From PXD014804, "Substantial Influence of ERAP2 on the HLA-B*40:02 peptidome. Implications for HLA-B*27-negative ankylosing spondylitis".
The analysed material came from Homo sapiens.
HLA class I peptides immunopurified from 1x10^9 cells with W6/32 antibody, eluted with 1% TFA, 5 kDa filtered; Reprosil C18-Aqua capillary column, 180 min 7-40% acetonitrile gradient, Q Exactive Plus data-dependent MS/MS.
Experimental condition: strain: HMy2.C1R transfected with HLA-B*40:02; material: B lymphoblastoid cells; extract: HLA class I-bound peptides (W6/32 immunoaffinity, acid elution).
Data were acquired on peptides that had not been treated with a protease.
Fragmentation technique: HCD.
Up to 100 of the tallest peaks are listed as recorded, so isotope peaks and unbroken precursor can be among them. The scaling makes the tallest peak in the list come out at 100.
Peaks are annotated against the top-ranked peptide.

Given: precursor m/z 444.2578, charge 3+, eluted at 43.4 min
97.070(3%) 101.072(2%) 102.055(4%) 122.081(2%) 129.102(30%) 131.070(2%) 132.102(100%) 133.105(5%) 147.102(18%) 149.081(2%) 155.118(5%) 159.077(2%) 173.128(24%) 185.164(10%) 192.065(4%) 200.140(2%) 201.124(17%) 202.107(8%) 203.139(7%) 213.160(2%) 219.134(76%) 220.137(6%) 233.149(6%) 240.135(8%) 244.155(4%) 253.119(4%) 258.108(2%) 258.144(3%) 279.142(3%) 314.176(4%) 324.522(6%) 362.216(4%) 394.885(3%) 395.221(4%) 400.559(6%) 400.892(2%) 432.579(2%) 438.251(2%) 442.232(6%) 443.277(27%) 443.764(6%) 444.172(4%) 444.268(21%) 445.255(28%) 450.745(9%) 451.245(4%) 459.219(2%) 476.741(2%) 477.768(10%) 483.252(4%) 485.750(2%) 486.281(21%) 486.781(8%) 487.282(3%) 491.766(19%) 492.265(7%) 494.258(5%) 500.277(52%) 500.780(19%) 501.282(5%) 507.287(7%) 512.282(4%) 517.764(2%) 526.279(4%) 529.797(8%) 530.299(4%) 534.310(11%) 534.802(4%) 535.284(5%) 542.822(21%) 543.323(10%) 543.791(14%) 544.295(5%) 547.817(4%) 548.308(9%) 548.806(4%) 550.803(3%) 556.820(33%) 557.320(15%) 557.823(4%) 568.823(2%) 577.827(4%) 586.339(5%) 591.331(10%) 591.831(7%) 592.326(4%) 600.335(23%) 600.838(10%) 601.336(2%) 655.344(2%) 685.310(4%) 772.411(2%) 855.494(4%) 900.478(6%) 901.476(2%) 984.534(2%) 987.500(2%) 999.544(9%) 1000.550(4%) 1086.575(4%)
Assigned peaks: 132.102 y1, 219.134 y2, 258.144 b2, 900.478 b7, 450.745 b7^2, 999.544 b8, 500.277 b8^2, 556.820 b9^2, 600.335 b10^2, 201.124 y2-H2O, 240.135 b2-H2O, 442.232 b7-NH3^2, 491.766 b8-NH3^2, 547.817 b9-H2O^2, 548.308 b9-NH3^2, 591.331 b10-H2O^2, 438.251 prec-H2O^3, 185.164 int(VI-CO), 213.160 int(VI), 258.108 int(EQ), 101.072 imm Q, 102.055 imm E, 133.105 y1 M+1, 220.137 y2 M+1, 451.245 b7^2 M+1, 492.265 b8-NH3^2 M+1, 500.780 b8^2 M+1, 501.282 b8^2 M+2, 548.806 b9-NH3^2 M+1, 557.320 b9^2 M+1, 557.823 b9^2 M+2, 591.831 b10-H2O^2 M+1, 600.838 b10^2 M+1, 601.336 b10^2 M+2, 901.476 b7 M+1, 1000.550 b8 M+1
Putative IDs:
1. KEKKEEQVISL - near certain
Mods: none | Theoretical neutral mass: 1329.7504 Da | Mass error: +0.9 ppm | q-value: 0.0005 | Source protein: Small ribosomal subunit protein uS11 (RPS14, P62263) | Position in protein: 7-17 | Protein's organism: Homo sapiens